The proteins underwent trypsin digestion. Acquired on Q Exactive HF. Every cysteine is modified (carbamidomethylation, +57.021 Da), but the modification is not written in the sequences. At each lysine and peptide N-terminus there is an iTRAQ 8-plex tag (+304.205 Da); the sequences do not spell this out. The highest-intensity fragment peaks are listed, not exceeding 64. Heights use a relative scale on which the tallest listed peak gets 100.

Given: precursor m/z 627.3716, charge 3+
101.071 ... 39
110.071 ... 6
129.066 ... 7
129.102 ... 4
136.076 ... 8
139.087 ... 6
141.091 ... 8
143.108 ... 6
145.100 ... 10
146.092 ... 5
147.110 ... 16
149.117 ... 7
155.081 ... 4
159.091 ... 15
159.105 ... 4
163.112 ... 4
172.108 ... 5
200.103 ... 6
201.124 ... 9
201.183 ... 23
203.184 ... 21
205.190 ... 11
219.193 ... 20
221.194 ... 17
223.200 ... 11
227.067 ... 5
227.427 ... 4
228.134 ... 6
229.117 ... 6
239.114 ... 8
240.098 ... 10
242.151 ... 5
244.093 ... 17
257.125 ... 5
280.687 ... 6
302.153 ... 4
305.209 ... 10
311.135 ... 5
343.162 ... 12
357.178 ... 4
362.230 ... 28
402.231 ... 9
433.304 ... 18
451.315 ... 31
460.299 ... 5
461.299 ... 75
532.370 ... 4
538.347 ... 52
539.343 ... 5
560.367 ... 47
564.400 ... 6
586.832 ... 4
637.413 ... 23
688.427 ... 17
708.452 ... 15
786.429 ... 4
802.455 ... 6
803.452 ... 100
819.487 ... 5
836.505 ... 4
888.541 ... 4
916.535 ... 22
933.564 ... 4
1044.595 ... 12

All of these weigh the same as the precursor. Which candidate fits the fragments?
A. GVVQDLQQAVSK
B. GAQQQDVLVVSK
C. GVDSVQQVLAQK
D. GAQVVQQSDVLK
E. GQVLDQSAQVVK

Answer: A, GVVQDLQQAVSK. Series b and y, matched ions: 12 for A, 4 for B, 3 for C, 3 for D and 2 for E.

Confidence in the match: 99%
Fragment matches: imm. Q 101.071, int(QA-CO) 172.108, int(QA) 200.103, int(DL-CO) 201.124, int(VQ) 228.134, int(DL) 229.117, int(QD) 244.093, int(QQ) 257.125, intact tag 305.209, b1 362.230, a2 433.304, y1 451.315, b2 461.299, a3 532.370, y2 538.347, b3 560.367, y3 637.413, b4 688.427, y4 708.452, b5-NH3 786.429, b5 803.452, y5-NH3 819.487, y5 836.505, a6 888.541, b6 916.535, b7 1044.595